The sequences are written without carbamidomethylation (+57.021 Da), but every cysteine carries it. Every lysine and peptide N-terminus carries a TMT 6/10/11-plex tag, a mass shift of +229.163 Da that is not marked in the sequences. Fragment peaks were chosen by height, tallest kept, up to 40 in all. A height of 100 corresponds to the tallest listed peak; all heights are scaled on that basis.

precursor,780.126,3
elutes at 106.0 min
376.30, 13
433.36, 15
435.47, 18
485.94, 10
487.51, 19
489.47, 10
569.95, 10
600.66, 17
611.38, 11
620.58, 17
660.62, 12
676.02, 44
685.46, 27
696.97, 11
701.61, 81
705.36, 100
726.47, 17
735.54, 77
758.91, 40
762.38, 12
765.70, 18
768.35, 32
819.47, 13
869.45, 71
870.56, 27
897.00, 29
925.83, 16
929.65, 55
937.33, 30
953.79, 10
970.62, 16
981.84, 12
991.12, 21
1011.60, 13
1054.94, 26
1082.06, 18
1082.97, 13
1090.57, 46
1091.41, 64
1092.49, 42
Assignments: 376.30 y_1; 433.36 y_2; 487.51 b_3; 600.66 b_4; 660.62 y_4; 701.61 b_5 or b_9++; 705.36 y_8++; 819.47 y_10++; 897.00 b_12++; 929.65 b_7; 953.79 b_13++; 1011.60 y_14++
Best hit: SGILTLDKDYNNIGK - 99%
Modified residues: only the fixed ones; Chemical formula: C96[13C]12H179N22[15N]3O31; Theoretical neutral mass: 2337.3512 Da; Explained intensity: 33%; Cleavages seen: 9 of 14; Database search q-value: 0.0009; Precursor neutral mass: 2337.356 Da; Residues the ladder does not order: G2-I3, L6-D7, K8-N11

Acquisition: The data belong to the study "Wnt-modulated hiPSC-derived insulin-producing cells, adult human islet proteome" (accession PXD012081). The sample is from Homo sapiens. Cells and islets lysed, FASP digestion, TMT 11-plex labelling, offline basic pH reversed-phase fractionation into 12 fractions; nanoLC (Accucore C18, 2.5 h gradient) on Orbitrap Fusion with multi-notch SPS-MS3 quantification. The enzyme used for digestion was trypsin. Fragmentation: CID; instrument: Orbitrap Fusion. The fragment scans are low resolution (about ±0.5 m/z).